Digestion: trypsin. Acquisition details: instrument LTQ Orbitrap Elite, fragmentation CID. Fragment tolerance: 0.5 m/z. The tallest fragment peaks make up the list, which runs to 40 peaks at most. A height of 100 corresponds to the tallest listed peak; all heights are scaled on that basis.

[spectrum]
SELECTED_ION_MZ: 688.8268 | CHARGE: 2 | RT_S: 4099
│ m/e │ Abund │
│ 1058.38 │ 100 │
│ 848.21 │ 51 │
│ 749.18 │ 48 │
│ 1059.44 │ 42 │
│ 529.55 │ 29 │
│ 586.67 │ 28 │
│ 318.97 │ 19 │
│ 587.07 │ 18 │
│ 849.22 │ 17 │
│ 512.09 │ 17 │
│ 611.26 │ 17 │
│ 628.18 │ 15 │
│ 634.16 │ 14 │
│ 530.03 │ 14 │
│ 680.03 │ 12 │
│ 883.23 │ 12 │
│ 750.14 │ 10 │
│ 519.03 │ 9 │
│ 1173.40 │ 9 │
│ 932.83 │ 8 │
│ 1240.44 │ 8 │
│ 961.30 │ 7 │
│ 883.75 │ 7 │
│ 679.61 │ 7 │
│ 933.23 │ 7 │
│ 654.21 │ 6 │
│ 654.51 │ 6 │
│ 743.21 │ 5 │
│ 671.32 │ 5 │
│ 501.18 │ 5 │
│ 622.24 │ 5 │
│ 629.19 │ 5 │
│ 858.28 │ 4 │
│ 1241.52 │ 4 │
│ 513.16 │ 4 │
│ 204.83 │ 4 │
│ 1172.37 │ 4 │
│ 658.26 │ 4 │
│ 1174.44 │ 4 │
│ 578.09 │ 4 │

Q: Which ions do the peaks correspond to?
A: 519.03 -> y4+, 634.16 -> y5+, 749.18 -> y6+, 848.21 -> y7+, 961.30 -> y8+, 1058.38 -> y9+, 529.55 -> y9++, 1172.37 -> y10+, 586.67 -> y10++, 204.83 -> b2+, 318.97 -> b3+, 628.18 -> b6+, 743.21 -> b7+, 858.28 -> b8+, 1173.40 -> b10+, 512.09 -> b5-NH3+, 611.26 -> b6-NH3+, 679.61 -> precursor-H2O++, 513.16 -> b5-NH3+ isotope, 629.19 -> b6+ isotope, 750.14 -> y6+ isotope, 849.22 -> y7+ isotope, 1059.44 -> y9+ isotope, 1174.44 -> b10+ isotope

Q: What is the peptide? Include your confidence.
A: FGNPIVDDWEGK
Reliability: very high, 99%

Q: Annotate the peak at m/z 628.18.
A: The signal at m/z 628.18 corresponds to b6+, namely the first 6 residues (FGNPIV), charge 1+.

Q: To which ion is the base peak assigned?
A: mz=1058.38; ion=y9+; description=the last 9 residues (PIVDDWEGK), charge 1+

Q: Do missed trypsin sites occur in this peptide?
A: None present.

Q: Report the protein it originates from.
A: Peptidase (A4A59_13685, A0A154ILI9, Rhizobium leguminosarum), residues 93 to 104 (other genes whose proteins hold it: 17).